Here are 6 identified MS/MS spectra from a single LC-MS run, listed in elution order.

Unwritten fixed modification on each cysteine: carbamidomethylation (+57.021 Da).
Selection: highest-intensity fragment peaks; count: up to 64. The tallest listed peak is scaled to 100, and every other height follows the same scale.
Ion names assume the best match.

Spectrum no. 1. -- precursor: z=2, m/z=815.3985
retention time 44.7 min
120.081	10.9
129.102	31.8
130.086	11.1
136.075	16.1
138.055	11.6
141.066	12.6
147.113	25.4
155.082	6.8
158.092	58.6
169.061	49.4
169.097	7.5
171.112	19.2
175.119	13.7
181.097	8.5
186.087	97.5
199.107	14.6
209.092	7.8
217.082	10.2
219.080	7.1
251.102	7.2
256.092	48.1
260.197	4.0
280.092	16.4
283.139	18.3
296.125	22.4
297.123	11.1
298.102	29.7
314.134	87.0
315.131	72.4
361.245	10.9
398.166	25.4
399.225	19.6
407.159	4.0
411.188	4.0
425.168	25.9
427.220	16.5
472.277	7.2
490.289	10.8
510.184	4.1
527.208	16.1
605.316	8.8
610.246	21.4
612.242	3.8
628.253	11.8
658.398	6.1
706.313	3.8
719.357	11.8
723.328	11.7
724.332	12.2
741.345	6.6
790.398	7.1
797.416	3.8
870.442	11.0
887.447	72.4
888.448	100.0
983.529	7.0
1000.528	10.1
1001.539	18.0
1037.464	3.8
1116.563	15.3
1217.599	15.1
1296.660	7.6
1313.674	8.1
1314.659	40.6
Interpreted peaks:
- 129.102: y1-H2O
- 130.086: y1-NH3
- 147.113: y1
- 158.092: a2
- 169.061: b2-NH3
- 169.097: internal-PA
- 171.112: internal-PT-CO
- 181.097: internal-PT-H2O
- 186.087: b2
- 199.107: internal-PT
- 217.082: internal-TD
- 260.197: y2
- 283.139: internal-PAN
- 296.125: internal-PTD-H2O
- 297.123: b3-H2O
- 298.102: b3-NH3
- 314.134: internal-PTD
- 315.131: b3
- 361.245: y3
- 398.166: internal-PAND
- 427.220: internal-PTDL
- 472.277: y4-H2O
- 490.289: y4
- 527.208: internal-PANDE
- 605.316: y5
- 610.246: b6-H2O
- 628.253: b6
- 719.357: y6
- 723.328: b7-H2O
- 724.332: b7-H2O iso1
- 741.345: b7
- 790.398: y7
- 887.447: y8
- 888.448: y8 iso1
- 1000.528: y9
- 1001.539: y9 iso1
- 1313.674: y12
First choice: NAEPTDLPANDETIK as its M+2 isotope (high)
Modifications: none
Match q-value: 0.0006
Source protein: Flagellar Assembly Protein A N-terminal region domain-containing protein (TDE_1398, Q73MV8)
Observed mass: 1628.782 Da (M+2 peak)
Order not fixed by the main ion series: N1-A2, P4-D6

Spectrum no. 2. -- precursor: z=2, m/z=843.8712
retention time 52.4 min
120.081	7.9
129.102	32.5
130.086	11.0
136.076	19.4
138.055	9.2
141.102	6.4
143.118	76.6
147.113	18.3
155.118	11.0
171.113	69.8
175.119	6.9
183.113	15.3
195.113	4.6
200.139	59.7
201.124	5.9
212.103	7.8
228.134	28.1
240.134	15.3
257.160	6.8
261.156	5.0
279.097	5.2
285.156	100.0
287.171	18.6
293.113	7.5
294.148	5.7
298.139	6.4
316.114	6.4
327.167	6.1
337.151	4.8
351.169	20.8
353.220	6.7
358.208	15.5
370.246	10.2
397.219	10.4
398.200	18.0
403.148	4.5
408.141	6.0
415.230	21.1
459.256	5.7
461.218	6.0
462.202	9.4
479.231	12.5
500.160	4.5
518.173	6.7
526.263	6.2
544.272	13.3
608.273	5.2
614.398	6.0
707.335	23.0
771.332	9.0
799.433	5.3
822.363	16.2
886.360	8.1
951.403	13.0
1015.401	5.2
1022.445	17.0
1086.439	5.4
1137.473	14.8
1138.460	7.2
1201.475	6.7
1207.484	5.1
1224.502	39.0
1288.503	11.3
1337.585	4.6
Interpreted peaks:
- 129.102: y1-H2O
- 130.086: y1-NH3
- 136.076: imm(Y)
- 143.118: a2
- 147.113: y1
- 171.113: b2
- 183.113: internal-IS-H2O
- 200.139: internal-LN-CO
- 201.124: internal-IS
- 228.134: internal-LN
- 257.160: a3
- 279.097: internal-DY
- 285.156: b3
- 287.171: y3-CH4SO
- 293.113: internal-YE
- 294.148: y2
- 316.114: internal-DAE
- 351.169: y3
- 403.148: internal-SDAE
- 408.141: internal-EDY
- 415.230: y4-CH4SO
- 461.218: y4-H2O
- 462.202: y4-NH3
- 479.231: y4
- 544.272: y5-CH4SO
- 608.273: y5
- 707.335: y6-CH4SO
- 771.332: y6
- 822.363: y7-CH4SO
- 886.360: y7
- 951.403: y8-CH4SO
- 1015.401: y8
- 1022.445: y9-CH4SO
- 1086.439: y9
- 1137.473: y10-CH4SO
- 1201.475: y10
- 1224.502: y11-CH4SO
- 1288.503: y11
- 1337.585: y12-CH4SO
First choice: GLNISDAEDYEQGM(ox)K as its M+1 isotope (high)
Modifications: oxidation on M14
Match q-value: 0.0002
Source protein: HD domain protein (TDE_2279, Q73KD9)
Observed mass: 1685.728 Da (M+1 peak)
Order not fixed by the main ion series: G1-L2

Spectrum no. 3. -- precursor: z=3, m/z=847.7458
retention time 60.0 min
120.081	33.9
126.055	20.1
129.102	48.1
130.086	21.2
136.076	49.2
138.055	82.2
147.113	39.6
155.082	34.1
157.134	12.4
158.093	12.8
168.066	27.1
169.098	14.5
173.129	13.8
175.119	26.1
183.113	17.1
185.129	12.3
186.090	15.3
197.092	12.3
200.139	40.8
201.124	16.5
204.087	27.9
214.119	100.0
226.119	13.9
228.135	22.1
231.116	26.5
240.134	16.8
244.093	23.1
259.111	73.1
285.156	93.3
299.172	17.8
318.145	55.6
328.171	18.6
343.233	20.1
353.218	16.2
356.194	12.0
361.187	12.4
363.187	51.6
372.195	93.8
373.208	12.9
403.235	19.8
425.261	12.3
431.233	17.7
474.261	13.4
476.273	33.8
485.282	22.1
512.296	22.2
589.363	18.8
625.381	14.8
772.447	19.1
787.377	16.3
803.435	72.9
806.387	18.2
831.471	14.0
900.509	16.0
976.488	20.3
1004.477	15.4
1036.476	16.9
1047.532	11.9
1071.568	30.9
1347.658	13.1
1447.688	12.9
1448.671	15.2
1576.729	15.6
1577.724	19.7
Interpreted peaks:
- 129.102: y1-H2O
- 130.086: y1-NH3
- 136.076: imm(Y)
- 147.113: y1
- 197.092: b2-NH3
- 214.119: b2
- 226.119: internal-APG
- 285.156: b3
- 299.172: internal-NAI
- 318.145: internal-PGY
- 353.218: internal-AIAP
- 356.194: internal-AAVN
- 806.387: y6
- 976.488: y8
- 1047.532: y9
- 1447.688: y13-CH4SO
- 1576.729: y14-CH4SO
- 1577.724: y14-CH4SO iso1
First choice: VNAIAPGYIETDM(ox)TAAVNEEMRK as its M+2 isotope (fairly high)
Modifications: oxidation on M13
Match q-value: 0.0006
Source protein: 3-oxoacyl-[acyl-carrier-protein] reductase (fabG, Q73Q46)
Observed mass: 2540.216 Da (M+2 peak)
Order not fixed by the main ion series: V1-N2, I4-T14, A16-V17, N18-R22

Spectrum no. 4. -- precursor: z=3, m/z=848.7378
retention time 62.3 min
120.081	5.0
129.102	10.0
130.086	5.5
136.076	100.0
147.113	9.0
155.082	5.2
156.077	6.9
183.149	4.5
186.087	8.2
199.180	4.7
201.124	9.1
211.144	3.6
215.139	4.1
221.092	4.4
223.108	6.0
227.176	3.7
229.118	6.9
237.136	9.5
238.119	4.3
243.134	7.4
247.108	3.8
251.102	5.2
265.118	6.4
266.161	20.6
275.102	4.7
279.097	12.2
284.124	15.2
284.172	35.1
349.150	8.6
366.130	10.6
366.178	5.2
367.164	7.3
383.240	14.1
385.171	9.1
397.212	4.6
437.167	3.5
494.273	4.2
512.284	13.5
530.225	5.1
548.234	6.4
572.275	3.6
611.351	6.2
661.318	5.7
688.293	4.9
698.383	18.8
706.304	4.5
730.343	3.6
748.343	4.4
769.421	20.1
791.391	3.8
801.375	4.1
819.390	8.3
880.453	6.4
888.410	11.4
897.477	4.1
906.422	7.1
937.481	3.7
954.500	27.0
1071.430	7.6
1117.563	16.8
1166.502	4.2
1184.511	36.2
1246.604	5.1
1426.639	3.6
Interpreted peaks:
- 129.102: y1-H2O
- 130.086: y1-NH3
- 136.076: imm(Y)
- 147.113: y1
- 155.082: internal-PG
- 183.149: a2
- 186.087: internal-GQ
- 201.124: internal-DL-CO
- 211.144: b2
- 215.139: internal-LE-CO
- 221.092: internal-YG
- 223.108: internal-YS-CO
- 229.118: internal-DL
- 237.136: internal-VH
- 243.134: internal-LE
- 247.108: internal-TY-H2O
- 251.102: internal-YS
- 265.118: internal-TY
- 266.161: y2-H2O
- 279.097: internal-YD
- 284.124: internal-PGE
- 284.172: y2
- 349.150: internal-YGQ
- 366.130: internal-SYD
- 366.178: internal-EVH
- 383.240: y3
- 385.171: internal-PGET
- 397.212: b4
- 437.167: internal-ASYD
- 494.273: y4-H2O
- 512.284: y4
- 548.234: internal-PGETY
- 611.351: y5
- 661.318: b6
- 698.383: y6
- 730.343: b7-H2O
- 748.343: b7
- 769.421: y7
- 791.391: a8
- 801.375: b8-H2O
- 819.390: b8
- 880.453: y8-NH3
- 888.410: b9-H2O
- 897.477: y8
- 906.422: b9
- 937.481: y9-NH3
- 954.500: y9
- 1117.563: y10
- 1166.502: b11-H2O
- 1184.511: b11
- 1246.604: y11
- 1426.639: b13
First choice: LPGETYSASYDLEYGQASVEVHK as its M+1 isotope (high)
Modifications: none
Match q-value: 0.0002
Source protein: Adenine phosphoribosyltransferase (apt, Q73M27)
Observed mass: 2543.192 Da (M+1 peak)
Order not fixed by the main ion series: L1-P2, G3-E4, T5-Y6, Y10-D11

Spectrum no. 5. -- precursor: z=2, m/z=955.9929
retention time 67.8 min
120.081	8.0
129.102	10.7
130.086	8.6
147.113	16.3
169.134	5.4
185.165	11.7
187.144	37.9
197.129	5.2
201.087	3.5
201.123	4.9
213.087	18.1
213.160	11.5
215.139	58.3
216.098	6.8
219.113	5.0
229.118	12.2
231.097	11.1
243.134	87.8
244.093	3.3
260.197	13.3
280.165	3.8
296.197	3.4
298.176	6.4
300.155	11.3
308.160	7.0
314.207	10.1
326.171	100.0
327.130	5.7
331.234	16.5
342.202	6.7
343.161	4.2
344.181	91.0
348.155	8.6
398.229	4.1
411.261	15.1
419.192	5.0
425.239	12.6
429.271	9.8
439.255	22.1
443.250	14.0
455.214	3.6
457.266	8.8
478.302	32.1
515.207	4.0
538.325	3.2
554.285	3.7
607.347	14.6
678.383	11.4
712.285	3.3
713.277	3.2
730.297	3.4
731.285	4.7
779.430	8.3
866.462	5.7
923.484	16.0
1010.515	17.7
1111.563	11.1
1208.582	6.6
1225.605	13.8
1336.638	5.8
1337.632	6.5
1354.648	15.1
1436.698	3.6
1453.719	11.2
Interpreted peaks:
- 120.081: imm(F)
- 129.102: y1-H2O
- 130.086: y1-NH3
- 147.113: y1
- 185.165: internal-IV-CO
- 201.087: internal-AE
- 201.123: internal-VE-CO
- 213.087: internal-ET-H2O
- 213.160: internal-IV
- 215.139: a2
- 216.098: internal-NT
- 219.113: internal-FA
- 229.118: internal-VE
- 231.097: internal-ET
- 243.134: b2
- 244.093: internal-EN
- 260.197: y2
- 314.207: y3-NH3
- 326.171: b3-H2O
- 331.234: y3
- 342.202: internal-IVE
- 343.161: internal-VEN
- 344.181: b3
- 348.155: internal-AEF
- 419.192: internal-AEFA
- 429.271: a4
- 439.255: b4-H2O
- 443.250: internal-ETIV
- 457.266: b4
- 478.302: y4
- 538.325: b5-H2O
- 607.347: y5
- 678.383: y6
- 779.430: y7
- 866.462: y8
- 923.484: y9
- 1010.515: y10
- 1111.563: y11
- 1208.582: y12-NH3
- 1225.605: y12
- 1336.638: y13-H2O
- 1337.632: y13-NH3
- 1354.648: y13
- 1436.698: y14-NH3
- 1453.719: y14
First choice: IETIVENTSGSTAEFALK as its M+1 isotope (high)
Modifications: none
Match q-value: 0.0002
Source protein: Uncharacterized protein (TDE_2595, Q73JI0)
Observed mass: 1909.971 Da (M+1 peak)
Order not fixed by the main ion series: I1-E2

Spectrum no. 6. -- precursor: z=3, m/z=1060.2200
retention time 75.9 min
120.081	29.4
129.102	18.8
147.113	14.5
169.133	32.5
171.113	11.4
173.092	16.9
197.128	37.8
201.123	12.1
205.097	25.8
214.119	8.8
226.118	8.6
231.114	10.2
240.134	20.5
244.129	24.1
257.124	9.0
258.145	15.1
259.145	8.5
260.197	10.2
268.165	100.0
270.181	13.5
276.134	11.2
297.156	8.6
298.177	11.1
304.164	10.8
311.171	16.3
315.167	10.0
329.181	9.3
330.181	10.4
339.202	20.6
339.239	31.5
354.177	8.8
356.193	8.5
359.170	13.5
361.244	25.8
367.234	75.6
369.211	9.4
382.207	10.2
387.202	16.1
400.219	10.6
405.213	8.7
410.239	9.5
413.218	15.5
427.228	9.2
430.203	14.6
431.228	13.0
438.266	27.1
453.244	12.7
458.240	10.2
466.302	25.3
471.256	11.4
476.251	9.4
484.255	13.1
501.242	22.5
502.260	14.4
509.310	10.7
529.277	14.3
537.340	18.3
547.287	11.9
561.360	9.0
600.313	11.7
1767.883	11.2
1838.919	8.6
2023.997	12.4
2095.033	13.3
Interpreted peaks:
- 120.081: imm(F)
- 129.102: y1-H2O
- 147.113: y1
- 205.097: b2
- 214.119: internal-AAA
- 226.118: internal-TAA-H2O
- 240.134: internal-AAP
- 244.129: internal-TAA
- 257.124: internal-AGGA
- 258.145: internal-GVT
- 260.197: y2
- 268.165: internal-APV
- 270.181: internal-VAV
- 304.164: b3
- 311.171: internal-AAAP
- 315.167: internal-TAAA
- 329.181: internal-GVTA
- 339.202: internal-AAPV
- 361.244: y3
- 367.234: internal-PVAV
- 387.202: b4-H2O
- 405.213: b4
- 410.239: y7-H2O++
- 458.240: b5-H2O
- 466.302: internal-PVAVV
- 476.251: b5
- 529.277: b6-H2O
- 537.340: internal-PVAVVA
- 547.287: b6
- 561.360: y5
- 600.313: b7-H2O
First choice: FGVTAAAPVAVVAGGAAGGGAAEEEKTEFTVTLK as its M+2 isotope (fairly high)
Modifications: none
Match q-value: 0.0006
Source protein: Large ribosomal subunit protein bL12 (rplL, Q73JJ6)
Observed mass: 3177.638 Da (M+2 peak)
Order not fixed by the main ion series: F1-G2, A7-F29, T30-V31

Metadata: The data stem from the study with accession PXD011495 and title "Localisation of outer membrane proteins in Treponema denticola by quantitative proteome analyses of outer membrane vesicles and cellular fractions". Material from Treponema denticola ATCC 35405 was analysed. Recorded for this sample: strain: ATCC 35405. Digestion: trypsin. Which instrument? Q Exactive.